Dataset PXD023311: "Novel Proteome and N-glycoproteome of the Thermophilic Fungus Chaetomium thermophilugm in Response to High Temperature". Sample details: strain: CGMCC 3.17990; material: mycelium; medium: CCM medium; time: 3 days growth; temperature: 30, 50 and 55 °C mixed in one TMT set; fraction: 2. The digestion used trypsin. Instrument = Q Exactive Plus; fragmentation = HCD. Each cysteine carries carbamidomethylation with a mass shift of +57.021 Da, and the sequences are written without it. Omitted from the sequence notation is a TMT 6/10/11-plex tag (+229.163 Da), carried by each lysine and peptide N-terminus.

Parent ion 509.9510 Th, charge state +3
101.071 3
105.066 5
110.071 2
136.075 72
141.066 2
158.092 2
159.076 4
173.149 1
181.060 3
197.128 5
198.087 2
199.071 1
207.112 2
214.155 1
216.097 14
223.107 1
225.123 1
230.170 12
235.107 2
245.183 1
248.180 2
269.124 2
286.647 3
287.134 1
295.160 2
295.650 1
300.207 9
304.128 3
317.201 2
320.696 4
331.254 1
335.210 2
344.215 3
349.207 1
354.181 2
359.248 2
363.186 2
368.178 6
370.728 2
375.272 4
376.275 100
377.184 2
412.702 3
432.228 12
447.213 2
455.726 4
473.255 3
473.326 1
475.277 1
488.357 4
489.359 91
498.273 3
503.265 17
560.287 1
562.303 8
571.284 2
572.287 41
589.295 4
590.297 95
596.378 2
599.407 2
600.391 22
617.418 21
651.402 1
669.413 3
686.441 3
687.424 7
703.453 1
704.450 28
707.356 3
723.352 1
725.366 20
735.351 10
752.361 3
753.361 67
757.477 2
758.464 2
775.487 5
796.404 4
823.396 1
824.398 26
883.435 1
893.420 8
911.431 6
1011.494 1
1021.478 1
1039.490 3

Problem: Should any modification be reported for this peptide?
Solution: No modification to report.

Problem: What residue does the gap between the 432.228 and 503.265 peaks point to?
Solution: The spacing comes out at 71.037. That corresponds to alanine (A), residue mass 71.037.

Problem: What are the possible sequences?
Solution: SDASYASQLK
Estimated probability: 0.99

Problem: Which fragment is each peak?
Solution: 101.071 is imm(Q), 136.075 is imm(Y), 141.066 is AS-H2O internal, 159.076 is AS internal, 198.087 is SQ-H2O internal, 207.112 is YA-CO internal, 216.097 is SQ internal, 230.170 is tag ion, 235.107 is YA internal, 245.183 is y2++, 269.124 is ASQ-H2O internal, 287.134 is ASQ internal, 317.201 is b1, 344.215 is y4-NH3++, 359.248 is y1-NH3, 376.275 is y1, 432.228 is b2, 489.359 is y2, 503.265 is b3, 562.303 is a4, 572.287 is b4-H2O, 590.297 is b4, 599.407 is y3-H2O, 600.391 is y3-NH3, 617.418 is y3, 686.441 is y4-H2O, 687.424 is y4-NH3, 704.450 is y4, 725.366 is a5, 735.351 is b5-H2O, 753.361 is b5, 757.477 is y5-H2O, 758.464 is y5-NH3, 775.487 is y5, 796.404 is a6, 824.398 is b6, 883.435 is a7, 893.420 is b7-H2O, 911.431 is b7, 1011.494 is a8, 1021.478 is b8-H2O, 1039.490 is b8

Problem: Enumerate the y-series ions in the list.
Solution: y1, y2, y3, y4 and y5.

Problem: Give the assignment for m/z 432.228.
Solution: m/z 432.228 is labelled b2, which refers to the first 2 residues (SD), charge 1+.